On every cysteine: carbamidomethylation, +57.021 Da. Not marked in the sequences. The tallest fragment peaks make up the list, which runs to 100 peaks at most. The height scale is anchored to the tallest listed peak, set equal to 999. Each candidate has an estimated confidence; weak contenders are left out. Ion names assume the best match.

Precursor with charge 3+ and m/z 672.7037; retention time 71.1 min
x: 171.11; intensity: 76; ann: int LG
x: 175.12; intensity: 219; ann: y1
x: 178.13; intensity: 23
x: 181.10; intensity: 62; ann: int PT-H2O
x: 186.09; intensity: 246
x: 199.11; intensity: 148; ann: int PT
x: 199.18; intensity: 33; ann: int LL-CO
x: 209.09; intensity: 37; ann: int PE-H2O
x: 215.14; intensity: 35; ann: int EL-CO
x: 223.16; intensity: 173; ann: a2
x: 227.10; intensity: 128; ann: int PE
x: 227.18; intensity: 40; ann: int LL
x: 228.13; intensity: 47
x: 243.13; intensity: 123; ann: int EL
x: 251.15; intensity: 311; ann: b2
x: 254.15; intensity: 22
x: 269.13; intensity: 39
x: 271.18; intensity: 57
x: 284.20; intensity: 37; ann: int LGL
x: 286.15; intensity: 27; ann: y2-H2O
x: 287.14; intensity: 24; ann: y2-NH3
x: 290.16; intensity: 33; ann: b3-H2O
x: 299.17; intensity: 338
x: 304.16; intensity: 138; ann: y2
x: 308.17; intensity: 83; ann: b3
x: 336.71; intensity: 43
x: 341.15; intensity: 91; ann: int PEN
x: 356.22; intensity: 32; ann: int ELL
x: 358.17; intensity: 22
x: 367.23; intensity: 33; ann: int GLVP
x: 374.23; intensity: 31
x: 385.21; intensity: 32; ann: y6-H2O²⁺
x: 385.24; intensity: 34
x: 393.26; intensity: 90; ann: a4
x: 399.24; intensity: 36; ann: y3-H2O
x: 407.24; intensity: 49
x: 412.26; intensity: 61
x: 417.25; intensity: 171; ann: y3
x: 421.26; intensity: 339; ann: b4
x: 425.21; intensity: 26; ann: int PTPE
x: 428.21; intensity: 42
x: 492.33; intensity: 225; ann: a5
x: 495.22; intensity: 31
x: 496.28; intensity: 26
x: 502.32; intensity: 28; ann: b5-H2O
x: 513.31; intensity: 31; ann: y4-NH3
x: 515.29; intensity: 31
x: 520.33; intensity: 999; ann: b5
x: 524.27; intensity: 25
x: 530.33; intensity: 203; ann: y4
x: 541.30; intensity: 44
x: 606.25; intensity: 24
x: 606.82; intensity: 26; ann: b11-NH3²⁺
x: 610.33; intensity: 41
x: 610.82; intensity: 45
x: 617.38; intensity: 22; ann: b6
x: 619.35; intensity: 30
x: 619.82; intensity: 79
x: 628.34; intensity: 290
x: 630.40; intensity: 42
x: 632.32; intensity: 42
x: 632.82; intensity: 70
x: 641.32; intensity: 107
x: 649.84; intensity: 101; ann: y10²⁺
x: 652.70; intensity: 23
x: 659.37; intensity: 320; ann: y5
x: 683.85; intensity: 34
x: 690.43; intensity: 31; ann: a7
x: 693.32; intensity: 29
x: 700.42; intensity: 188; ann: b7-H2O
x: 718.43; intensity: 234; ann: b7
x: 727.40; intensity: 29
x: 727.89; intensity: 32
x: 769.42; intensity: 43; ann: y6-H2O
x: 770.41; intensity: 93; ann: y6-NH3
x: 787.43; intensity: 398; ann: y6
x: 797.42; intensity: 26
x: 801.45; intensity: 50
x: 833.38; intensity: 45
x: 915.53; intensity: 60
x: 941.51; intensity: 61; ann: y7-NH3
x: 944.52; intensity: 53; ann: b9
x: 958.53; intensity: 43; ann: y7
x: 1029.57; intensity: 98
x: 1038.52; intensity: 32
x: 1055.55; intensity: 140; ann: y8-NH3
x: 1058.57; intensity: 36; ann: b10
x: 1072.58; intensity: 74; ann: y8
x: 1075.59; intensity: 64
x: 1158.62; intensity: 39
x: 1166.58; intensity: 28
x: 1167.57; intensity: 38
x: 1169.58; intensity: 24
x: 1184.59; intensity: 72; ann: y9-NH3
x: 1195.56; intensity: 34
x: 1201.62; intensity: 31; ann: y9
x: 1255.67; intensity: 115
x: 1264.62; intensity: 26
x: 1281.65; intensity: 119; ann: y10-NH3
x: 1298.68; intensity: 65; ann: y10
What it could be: {"HLGLVPTPENK[+43.0058]QELLER": 0.90}
Formula: C88H146N26O28; Theoretical neutral mass: 2015.0800 Da; Precursor error: +4.6 ppm; Share of listed intensity explained: 69%; Cleavages seen: 15 of 16; Order not shown by the fragments: H1-L2

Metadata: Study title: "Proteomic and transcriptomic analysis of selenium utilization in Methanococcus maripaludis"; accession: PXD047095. The sample is from Methanococcus maripaludis. The study asks which genes and proteins of the methanogenic archaeon Methanococcus maripaludis respond to selenium supply. Five replicate cultures grown with selenite (culture 0) were serially passaged eight times in selenium-free medium (cultures 1 to 8), and the proteome and transcriptome of selenium-adequate and selenium-depleted cells were compared. Selenium sources and putative transporter mutants were further tested with a reporter strain. Sample details: strain: JJ (DSM 2067); genome: CP026606; material: cells; medium: McSe medium. Proteolytic enzyme: trypsin. These are HCD spectra acquired on Q Exactive.